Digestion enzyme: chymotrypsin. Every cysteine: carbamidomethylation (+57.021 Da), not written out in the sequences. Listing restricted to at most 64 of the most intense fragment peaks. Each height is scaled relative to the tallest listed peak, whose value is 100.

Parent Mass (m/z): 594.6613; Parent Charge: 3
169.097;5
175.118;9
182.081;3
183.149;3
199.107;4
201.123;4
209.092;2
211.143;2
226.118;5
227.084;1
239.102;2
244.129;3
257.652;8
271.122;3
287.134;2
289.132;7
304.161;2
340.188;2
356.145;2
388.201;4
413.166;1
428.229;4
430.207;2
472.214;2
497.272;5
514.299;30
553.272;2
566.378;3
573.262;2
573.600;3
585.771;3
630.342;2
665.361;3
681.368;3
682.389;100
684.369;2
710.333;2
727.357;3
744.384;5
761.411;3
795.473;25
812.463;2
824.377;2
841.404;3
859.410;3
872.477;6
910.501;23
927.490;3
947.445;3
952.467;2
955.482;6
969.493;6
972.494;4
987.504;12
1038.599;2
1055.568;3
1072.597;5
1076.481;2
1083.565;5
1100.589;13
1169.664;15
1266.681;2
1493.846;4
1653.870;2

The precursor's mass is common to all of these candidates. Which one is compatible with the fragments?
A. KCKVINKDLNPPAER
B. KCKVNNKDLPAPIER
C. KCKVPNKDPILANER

Pick B, KCKVNNKDLPAPIER. Counting the matched b and y ions gives 6 for A, 17 for B and 9 for C.

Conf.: 99%
Matched peaks:
169.097,internal PA
175.118,y1
183.149,internal LP-28
211.143,internal LP
244.129,internal KD
257.652,y4(2+)
271.122,b2-18
287.134,y2-17
289.132,b2
304.161,y2
340.188,internal PIE
388.201,internal CKV
428.229,b7-17(2+)
472.214,internal NNKD
497.272,y4-17
514.299,y4
630.342,b5
665.361,y6-17
682.389,y6
727.357,b6-17
744.384,b6
795.473,y7
872.477,b7
910.501,y8
969.493,b8-18
987.504,b8
1038.599,y9
1072.597,a9
1083.565,b9-17
1100.589,b9
1266.681,y11
1493.846,y13
1653.870,y14